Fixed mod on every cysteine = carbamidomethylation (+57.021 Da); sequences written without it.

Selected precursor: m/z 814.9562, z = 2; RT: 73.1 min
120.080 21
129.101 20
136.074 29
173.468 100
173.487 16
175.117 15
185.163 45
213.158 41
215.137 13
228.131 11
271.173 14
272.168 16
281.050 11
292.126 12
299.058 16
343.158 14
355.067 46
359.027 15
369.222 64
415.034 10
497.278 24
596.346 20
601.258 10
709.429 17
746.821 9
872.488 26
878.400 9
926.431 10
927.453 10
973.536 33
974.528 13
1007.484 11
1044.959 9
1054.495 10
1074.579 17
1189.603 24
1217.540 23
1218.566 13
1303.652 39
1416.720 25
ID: LVINDTTYLVQPPR
ID confidence: almost certain, 99%
Theoretical neutral mass: 1627.8934 Da
Precursor mass error: +2.8 ppm
Bond coverage: 12 of 13
Taxon: Labeo rohita
Order not fixed by the main ion series: L1-V2
Annotated peaks:
120.080 21 unknown
129.101 20 unknown
136.074 29 imm. Y
173.468 100 unknown
173.487 16 unknown
175.117 15 y1
185.163 45 a2
213.158 41 b2
215.137 13 unknown
228.131 11 internal IN
271.173 14 unknown
272.168 16 y2
281.050 11 unknown
292.126 12 unknown
299.058 16 unknown
343.158 14 internal IND
355.067 46 unknown
359.027 15 unknown
369.222 64 y3
415.034 10 unknown
497.278 24 y4
596.346 20 y5
601.258 10 unknown
709.429 17 y6
746.821 9 unknown
872.488 26 y7
878.400 9 unknown
926.431 10 unknown
927.453 10 unknown
973.536 33 y8
974.528 13 unknown
1007.484 11 unknown
1044.959 9 unknown
1054.495 10 unknown
1074.579 17 y9
1189.603 24 y10
1217.540 23 unknown
1218.566 13 unknown
1303.652 39 y11
1416.720 25 y12

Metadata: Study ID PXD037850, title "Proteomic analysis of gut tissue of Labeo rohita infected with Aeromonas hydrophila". Origin (species): Labeo rohita. Recorded for this sample: material: intestine tissue; treatment: vehicle (PBS injection); time: 48 hours post infection. Enzymatic digestion was performed using trypsin. Peptides were fragmented with HCD and the spectra were recorded on Orbitrap Fusion.